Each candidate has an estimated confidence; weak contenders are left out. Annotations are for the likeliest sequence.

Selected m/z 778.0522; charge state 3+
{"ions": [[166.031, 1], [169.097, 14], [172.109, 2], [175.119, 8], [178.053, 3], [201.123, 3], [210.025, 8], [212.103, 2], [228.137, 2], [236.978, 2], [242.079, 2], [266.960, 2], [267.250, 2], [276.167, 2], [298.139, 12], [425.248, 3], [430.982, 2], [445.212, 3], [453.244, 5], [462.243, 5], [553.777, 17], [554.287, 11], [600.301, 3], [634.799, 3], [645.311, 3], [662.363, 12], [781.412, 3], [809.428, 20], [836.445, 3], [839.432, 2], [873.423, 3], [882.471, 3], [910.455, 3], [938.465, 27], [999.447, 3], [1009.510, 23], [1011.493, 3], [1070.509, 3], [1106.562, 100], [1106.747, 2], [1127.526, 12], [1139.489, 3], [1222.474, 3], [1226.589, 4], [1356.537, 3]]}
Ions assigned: 175.119 = y1, 276.167 = y2, 462.243 = y3, 662.363 = y5, 809.428 = y6, 938.465 = y7, 1009.510 = y8, 1106.562 = y9, 553.777 = y9++, 453.244 = b6, 781.412 = b9, 910.455 = b10, 1070.509 = b11, 1127.526 = b12, 1226.589 = b13, 445.212 = y3-NH3, 425.248 = a6, 882.471 = a10, 169.097 = int(PA), 201.123 = int(SI), 212.103 = int(GGP), 298.139 = int(PAE)
Peptide matches:
1) AGGPGLEKAEC[+57.0215]GVPAEFSIWTR	99%
Formula: C103H158N28O32S; Theoretical neutral mass: 2331.1318 Da; Share of listed intensity explained: 80%; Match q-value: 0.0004; Observed mass: 2331.135 Da

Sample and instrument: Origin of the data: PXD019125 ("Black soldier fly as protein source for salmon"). Source species: Salmo salar. Skin mucus soluble protein (20 µg in PBS, pH 8 with ammonium bicarbonate) digested with trypsin overnight; nanoLC (Ultimate 3000) coupled to Q Exactive LC-MS/MS; MaxQuant label-free (MaxLFQ) quantification against salmon proteome. Conditions of this sample: material: skin mucus; time: 7 weeks of feeding. Proteins were proteolysed with trypsin. The peptide ions were fragmented by HCD; the mass spectrometer was Q Exactive.